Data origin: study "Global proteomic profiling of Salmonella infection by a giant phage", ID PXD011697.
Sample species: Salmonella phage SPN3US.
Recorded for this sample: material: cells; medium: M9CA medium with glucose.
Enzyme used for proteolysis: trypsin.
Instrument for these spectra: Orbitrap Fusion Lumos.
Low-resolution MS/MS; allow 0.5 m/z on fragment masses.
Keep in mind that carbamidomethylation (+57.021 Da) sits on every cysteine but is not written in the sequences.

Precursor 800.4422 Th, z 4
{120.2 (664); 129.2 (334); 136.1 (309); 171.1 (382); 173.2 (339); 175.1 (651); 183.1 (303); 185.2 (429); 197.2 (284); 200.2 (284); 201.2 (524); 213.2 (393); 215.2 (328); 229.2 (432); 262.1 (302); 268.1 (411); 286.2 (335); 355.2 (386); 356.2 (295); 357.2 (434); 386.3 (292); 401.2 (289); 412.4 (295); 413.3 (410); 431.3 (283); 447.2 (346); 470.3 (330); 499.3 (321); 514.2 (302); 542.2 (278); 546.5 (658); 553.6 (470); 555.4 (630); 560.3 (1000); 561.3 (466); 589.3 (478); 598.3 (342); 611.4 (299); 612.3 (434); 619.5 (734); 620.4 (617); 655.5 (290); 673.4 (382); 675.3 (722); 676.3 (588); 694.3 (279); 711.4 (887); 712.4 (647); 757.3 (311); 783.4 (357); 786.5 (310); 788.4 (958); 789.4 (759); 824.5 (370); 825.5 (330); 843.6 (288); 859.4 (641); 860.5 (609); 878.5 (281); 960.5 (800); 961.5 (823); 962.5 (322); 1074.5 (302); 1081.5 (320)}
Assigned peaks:
175.1 y1 +R
262.1 y2 +S
619.5 y5 +PFI
878.5 y8 +STA
229.2 b2 +LD
286.2 b3 +G
499.3 b5 +VN
598.3 b6 +V
711.4 b7 +L
824.5 b8 +L
694.3 b7-NH3
201.2 a2
120.2 imm F
Proposed peptide: LDGVNVLLRPVSAESLENLVTTSTAPFISR
P(correct): 90%
PTMs: none; Molecular formula: C141H236N38O46; Error: +3.2 ppm; Explained intensity: 21%; Neutral mass: 3197.740 Da